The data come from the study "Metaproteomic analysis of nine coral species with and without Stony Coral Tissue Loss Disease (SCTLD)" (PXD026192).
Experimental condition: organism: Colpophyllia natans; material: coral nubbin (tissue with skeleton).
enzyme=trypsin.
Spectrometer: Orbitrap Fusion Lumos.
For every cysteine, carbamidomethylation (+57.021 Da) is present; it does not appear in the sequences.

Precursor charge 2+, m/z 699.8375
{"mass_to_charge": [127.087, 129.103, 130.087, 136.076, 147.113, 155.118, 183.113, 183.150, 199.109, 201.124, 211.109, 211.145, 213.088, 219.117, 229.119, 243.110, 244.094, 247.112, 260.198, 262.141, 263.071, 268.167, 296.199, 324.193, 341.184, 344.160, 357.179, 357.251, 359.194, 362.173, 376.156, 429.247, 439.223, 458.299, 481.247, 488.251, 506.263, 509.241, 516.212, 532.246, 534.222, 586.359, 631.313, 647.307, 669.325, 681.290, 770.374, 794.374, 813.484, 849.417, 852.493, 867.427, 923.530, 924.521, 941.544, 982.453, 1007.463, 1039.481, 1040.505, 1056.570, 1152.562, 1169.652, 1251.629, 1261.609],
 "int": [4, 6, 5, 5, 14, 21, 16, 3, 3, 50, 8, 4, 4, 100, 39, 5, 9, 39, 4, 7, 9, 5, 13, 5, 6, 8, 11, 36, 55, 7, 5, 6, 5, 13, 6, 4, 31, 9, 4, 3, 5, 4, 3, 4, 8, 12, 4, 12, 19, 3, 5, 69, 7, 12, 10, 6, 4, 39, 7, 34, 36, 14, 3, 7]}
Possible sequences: none found
Observed mass: 1397.660 Da